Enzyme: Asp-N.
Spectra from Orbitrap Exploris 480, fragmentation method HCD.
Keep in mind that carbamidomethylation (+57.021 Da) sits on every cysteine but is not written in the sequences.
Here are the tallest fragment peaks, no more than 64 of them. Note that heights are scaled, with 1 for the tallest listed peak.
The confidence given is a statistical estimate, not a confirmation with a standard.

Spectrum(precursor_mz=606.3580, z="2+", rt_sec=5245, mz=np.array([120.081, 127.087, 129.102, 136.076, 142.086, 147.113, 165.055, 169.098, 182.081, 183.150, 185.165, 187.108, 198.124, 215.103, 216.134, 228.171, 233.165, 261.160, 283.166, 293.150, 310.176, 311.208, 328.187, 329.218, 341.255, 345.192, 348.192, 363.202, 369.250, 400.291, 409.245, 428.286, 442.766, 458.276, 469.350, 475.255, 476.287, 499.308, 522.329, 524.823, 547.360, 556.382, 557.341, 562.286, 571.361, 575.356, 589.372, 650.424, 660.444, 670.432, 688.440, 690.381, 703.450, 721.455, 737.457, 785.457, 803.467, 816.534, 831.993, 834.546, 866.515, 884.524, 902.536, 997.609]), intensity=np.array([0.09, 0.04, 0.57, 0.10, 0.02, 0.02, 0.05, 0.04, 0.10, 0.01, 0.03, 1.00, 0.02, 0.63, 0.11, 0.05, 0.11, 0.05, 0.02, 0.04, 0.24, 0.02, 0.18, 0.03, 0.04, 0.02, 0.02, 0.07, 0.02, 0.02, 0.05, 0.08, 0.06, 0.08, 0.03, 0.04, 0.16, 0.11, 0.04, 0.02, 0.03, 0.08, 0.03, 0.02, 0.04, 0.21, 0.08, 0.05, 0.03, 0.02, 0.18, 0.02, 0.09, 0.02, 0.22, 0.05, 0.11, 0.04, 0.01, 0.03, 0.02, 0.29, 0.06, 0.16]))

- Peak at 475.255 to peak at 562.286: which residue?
  Subtraction gives 87.031, which matches the residue mass of serine (S) (87.032).

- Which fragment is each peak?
  imm. F (120.08) | imm. Y (136.08) | y1 (182.08) | a2 (187.11) | internal SK-H2O (198.12) | b2 (215.10) | internal SK (216.13) | internal VK (228.17) | internal LF-CO (233.17) | internal LF (261.16) | y2-NH3 (293.15) | y2 (310.18) | internal SKL-H2O (311.21) | b3 (328.19) | internal SKL (329.22) | internal KLV (341.26) | internal FSK-H2O (345.19) | internal LFS (348.19) | internal FSK (363.20) | y3 (409.25) | internal SKLV (428.29) | y7^2 (442.77) | internal KLVK (469.35) | b4 (475.26) | internal LFSK (476.29) | y8^2 (499.31) | y4 (522.33) | b5 (562.29) | y5 (650.42) | b6 (690.38) | y6 (737.46) | b7-H2O (785.46) | b7 (803.47) | y7-H2O (866.52) | y7 (884.52) | b8 (902.54) | y8 (997.61)

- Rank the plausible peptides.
  DVLFSKLVKY (99%)

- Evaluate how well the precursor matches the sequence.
  Calc. m/z 606.3554, error +4.4 ppm.

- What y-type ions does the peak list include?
  y1, y2, y3, y4, y5, y6, y7 and y8.

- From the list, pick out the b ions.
  b2, b3, b4, b5, b6, b7 and b8.

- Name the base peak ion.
  The ion a2 gives the peak at m/z 187.108; it corresponds to the first 2 residues (DV), charge 1+, minus CO.